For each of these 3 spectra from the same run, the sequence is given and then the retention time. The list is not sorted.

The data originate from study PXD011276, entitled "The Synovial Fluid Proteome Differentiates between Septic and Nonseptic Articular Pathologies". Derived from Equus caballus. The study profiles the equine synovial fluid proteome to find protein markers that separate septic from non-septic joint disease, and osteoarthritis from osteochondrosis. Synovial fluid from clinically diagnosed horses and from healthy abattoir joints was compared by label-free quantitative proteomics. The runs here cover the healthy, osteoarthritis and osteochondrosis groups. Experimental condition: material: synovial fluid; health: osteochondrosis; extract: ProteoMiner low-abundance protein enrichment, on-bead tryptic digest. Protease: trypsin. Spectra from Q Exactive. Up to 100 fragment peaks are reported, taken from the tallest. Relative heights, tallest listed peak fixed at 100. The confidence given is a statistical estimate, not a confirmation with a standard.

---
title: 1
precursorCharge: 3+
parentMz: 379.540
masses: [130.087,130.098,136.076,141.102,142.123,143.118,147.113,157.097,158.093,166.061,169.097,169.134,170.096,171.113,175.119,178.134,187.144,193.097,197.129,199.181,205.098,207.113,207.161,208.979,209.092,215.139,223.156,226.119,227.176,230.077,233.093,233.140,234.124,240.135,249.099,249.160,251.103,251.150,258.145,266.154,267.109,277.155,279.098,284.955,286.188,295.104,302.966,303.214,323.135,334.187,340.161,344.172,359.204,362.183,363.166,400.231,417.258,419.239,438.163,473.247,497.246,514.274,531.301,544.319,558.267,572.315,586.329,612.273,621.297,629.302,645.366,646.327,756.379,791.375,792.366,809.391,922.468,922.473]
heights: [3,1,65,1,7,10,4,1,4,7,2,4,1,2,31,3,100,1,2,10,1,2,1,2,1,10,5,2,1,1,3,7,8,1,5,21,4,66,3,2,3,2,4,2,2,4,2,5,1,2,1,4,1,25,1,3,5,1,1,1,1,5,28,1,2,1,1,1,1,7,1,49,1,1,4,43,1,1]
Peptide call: TLIYN[+0.9840]NNKR (confidence 0.99)
Ions assigned:
175.119	y1
303.214	y2
417.258	y3
531.301	y4
266.154	y4^2
646.327	y5
809.391	y6
922.473	y7
215.139	b2
158.093	y1-NH3
286.188	y2-NH3
400.231	y3-NH3
514.274	y4-NH3
629.302	y5-NH3
792.366	y6-NH3
197.129	b2-H2O
187.144	a2
199.181	int(LI-CO)
227.176	int(LI)
230.077	int(N[+0.9840]N)
249.160	int(IY-CO)
251.103	int(YN[+0.9840]-CO)
277.155	int(IY)
279.098	int(YN[+0.9840])
136.076	imm(Y)
RT (min): 19.7

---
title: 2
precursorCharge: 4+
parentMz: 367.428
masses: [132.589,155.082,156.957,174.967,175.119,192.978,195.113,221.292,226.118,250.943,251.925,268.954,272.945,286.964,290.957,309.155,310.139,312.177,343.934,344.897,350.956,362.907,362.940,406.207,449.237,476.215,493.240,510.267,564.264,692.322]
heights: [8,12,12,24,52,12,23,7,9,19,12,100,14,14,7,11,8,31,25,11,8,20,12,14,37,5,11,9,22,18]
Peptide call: PPPNSQGPQDHHR (confidence 0.99)
Ions assigned:
175.119	y1
312.177	y2
449.237	y3
564.264	y4
692.322	y5
195.113	b2
406.207	b4
493.240	b5
476.215	b5-NH3
309.155	int(PPN)
RT (min): 12.7

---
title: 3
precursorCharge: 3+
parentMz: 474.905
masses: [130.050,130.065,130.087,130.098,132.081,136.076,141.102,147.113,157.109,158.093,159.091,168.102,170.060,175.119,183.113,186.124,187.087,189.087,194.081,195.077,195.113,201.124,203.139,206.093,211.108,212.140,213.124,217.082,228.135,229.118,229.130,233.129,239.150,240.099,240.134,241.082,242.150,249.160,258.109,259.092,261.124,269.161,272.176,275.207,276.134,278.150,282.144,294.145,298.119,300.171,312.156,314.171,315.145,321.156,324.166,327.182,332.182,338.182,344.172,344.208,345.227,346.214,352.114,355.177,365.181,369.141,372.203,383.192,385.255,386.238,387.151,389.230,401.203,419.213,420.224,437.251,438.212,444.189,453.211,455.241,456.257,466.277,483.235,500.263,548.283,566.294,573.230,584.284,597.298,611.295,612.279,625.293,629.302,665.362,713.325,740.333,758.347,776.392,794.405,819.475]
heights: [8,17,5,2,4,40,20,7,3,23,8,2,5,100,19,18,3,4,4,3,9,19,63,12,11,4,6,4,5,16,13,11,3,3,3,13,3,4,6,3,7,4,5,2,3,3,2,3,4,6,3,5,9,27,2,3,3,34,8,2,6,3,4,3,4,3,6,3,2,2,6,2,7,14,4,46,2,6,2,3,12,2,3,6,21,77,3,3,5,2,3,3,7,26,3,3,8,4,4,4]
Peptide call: [+57.0215]-KWQEEVEVYR (confidence 0.85); alternatively something unlisted (confidence 0.15)
Ions assigned:
175.119	y1
338.182	y2
437.251	y3
566.294	y4
665.362	y5
794.405	y6
186.124	b1
372.203	b2
500.263	b3
629.302	b4
758.347	b5
157.109	y1-H2O
158.093	y1-NH3
321.156	y2-NH3
420.224	y3-NH3
548.283	y4-H2O
776.392	y6-H2O
355.177	b2-NH3
483.235	b3-NH3
611.295	b4-H2O
612.279	b4-NH3
740.333	b5-H2O
344.208	a2
201.124	int(EV-CO)
211.108	int(EV-H2O)
229.118	int(EV)
240.099	int(QE-H2O)
241.082	int(EE-H2O)
258.109	int(QE)
259.092	int(EE)
315.145	int(WQ)
369.141	int(QEE-H2O)
387.151	int(QEE)
444.189	int(WQE)
573.230	int(WQEE)
136.076	imm(Y)
159.091	imm(W)
RT (min): 31.1